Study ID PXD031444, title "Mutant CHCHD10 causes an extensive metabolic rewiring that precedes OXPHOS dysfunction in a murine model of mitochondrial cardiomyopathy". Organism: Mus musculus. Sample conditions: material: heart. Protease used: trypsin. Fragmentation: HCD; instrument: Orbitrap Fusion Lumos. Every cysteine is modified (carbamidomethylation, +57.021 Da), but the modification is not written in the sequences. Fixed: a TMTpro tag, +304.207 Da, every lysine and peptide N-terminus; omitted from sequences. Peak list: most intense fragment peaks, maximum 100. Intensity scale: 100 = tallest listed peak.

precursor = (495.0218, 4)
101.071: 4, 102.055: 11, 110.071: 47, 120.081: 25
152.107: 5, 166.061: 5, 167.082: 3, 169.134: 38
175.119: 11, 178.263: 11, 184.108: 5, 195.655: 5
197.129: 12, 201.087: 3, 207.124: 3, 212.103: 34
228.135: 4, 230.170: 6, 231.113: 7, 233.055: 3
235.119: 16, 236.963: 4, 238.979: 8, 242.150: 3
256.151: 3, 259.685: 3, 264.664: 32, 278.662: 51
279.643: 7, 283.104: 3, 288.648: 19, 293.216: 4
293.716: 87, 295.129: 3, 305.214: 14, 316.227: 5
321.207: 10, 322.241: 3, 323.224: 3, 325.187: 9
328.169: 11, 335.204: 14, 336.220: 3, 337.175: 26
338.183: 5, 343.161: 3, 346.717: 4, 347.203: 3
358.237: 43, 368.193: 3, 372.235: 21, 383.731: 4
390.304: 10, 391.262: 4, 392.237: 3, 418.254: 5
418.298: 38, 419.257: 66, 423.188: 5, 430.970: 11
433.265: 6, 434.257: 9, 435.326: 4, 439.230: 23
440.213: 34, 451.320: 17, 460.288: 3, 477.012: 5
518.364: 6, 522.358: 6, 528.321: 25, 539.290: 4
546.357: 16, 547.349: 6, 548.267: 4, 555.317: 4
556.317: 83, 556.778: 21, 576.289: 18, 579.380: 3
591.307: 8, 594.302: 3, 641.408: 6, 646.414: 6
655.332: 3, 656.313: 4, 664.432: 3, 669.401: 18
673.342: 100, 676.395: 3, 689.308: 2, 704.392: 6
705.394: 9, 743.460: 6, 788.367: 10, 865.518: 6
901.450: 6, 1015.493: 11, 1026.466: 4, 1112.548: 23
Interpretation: NHLPVPNLDPHTYR, high
Modified residues: only the fixed ones | Error: +1.4 ppm | Explained intensity: 60% | Backbone bonds with an ion: 13 of 13 | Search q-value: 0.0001 | Protein: Sulfite oxidase, mitochondrial (Suox, Q8R086) | Location: 219-232 | Order not fixed by the main ion series: none
Peak assignments: 673.342 y(5); 556.317 b(2); 419.257 b(1); 278.662 b(2)²⁺; 110.071 immonium H; 169.134 internal PV-CO; 212.103 internal PN; 440.213 internal PNLD; 337.175 y(5)²⁺; 528.321 a(2); 1112.548 y(9); 439.230 y(3); 556.778 y(9)²⁺; 288.648 y(4)²⁺; 576.289 y(4); 669.401 b(3); 235.119 internal PH; 305.214 cleaved tag; 335.204 b(3)²⁺; 197.129 internal PV; 328.169 y(5)-H2O²⁺; 175.119 y(1); 1015.493 y(8); 788.367 y(6); 325.187 internal PNL; 279.643 y(4)-H2O²⁺; 901.450 y(7); 433.265 b(5)²⁺; 641.408 a(3); 865.518 b(5); 184.108 internal PN-CO; 338.183 y(2); 383.731 b(4)²⁺; 656.313 y(5)-NH3; 391.262 a(1); 539.290 b(2)-NH3; 548.267 y(9)-NH3²⁺; 228.135 internal NL; 207.124 internal PH-CO; 655.332 y(5)-H2O; 343.161 internal NLD